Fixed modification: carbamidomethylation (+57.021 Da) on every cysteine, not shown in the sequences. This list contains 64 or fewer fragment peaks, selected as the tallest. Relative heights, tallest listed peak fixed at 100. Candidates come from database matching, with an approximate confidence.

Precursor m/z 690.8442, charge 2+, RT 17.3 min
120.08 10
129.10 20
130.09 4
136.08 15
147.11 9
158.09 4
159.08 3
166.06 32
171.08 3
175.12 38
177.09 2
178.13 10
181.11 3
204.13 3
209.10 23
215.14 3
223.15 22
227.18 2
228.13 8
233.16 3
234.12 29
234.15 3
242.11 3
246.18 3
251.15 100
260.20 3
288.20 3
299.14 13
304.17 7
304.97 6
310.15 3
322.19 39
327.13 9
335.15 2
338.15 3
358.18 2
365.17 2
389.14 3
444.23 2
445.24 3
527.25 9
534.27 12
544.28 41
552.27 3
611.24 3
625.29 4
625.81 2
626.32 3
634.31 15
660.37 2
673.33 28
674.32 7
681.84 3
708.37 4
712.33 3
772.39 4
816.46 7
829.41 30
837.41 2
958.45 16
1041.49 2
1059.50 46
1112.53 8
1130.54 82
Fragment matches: y1 +R (175.12), y5 (544.28), y6 +E (673.33), y7 +V (772.39), y8 +G (829.41), y9 +E (958.45), y10 +T (1059.50), y11 +A (1130.54), y12 2+ +H (634.31), b2 +LH (251.15), b3 +A (322.19), b7 (708.37), b8 +E (837.41), y1-NH3 (158.09), y5-NH3 (527.25), y10-H2O (1041.49), y11-H2O (1112.53), y12-H2O 2+ (625.29), b3-H2O (304.17), b5-H2O (534.27), a2 (223.15), parent-H2O 2+ (681.84), HA-CO internal (181.11), HA internal (209.10), PGS internal (242.11), HAT internal (310.15)
Call: LHATEGVEPGSQR - 0.99
Modified residues: none | Formula: C57H93N19O21 | Mass error: -4.0 ppm | Share of listed intensity explained: 69% | Species: Mus musculus | Measured neutral mass: 1379.674 Da | Residues the ladder does not order: P9-Q12

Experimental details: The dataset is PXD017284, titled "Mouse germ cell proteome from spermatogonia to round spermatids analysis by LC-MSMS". Species of origin: Mus musculus. Experimental condition: material: male germ cells; time: round spermatids; fraction: fraction 1. Digestion of the proteins employed trypsin. Acquired on Q Exactive HF with HCD.